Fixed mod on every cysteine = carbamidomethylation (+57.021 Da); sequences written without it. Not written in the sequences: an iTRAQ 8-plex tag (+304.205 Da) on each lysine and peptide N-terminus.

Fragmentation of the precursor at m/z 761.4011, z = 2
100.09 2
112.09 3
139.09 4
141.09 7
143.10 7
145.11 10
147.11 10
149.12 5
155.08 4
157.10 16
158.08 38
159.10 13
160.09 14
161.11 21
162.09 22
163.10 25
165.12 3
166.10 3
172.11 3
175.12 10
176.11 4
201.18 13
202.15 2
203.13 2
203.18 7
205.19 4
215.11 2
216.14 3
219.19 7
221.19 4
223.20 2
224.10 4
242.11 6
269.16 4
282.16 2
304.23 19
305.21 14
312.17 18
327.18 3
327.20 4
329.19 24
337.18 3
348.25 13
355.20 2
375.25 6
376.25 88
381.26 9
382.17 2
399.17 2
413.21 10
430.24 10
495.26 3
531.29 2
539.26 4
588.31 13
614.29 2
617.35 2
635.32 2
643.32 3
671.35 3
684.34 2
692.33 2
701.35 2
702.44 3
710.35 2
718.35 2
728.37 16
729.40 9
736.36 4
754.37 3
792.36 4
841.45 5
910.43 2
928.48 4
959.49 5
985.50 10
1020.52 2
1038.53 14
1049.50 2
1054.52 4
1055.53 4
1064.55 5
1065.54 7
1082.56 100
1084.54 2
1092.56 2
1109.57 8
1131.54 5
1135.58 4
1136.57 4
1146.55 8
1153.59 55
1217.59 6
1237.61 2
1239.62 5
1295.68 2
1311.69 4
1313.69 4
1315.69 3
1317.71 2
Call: APGSIGM[+15.9949]GTTPGR [0.99]
Formula: C56[13C]7H108N19[15N]O21S | Bond coverage: 9 of 12 | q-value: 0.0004 | Taxon: Phaeodactylum tricornutum | Measured neutral mass: 1520.788 Da
Peak identities: 112.09 is imm(R-NH3) | 175.12 is y(1) | 215.11 is y(2)-NH3 | 224.10 is internal-PGS-H2O | 242.11 is internal-PGS | 305.21 is whole tag | 312.17 is y(3)-NH3 | 329.19 is y(3) | 348.25 is a(1) | 355.20 is internal-PGSI | 376.25 is b(1) | 413.21 is y(4)-NH3 | 430.24 is y(4) | 531.29 is y(5) | 588.31 is y(6) | 617.35 is b(4) | 671.35 is y(7)-CH4SO | 728.37 is y(8)-CH4SO | 729.40 is precursor-CH4SO 2+ | 792.36 is y(8) | 841.45 is y(9)-CH4SO | 928.48 is y(10)-CH4SO | 985.50 is y(11)-CH4SO | 1049.50 is y(11) | 1082.56 is y(12)-CH4SO | 1092.56 is b(9) | 1146.55 is y(12)

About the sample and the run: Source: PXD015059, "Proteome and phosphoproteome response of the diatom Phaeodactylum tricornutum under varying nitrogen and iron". The specimen is from Phaeodactylum tricornutum. Conditions of this sample: material: cells. The proteins underwent trypsin digestion. Data were collected on LTQ Orbitrap Velos.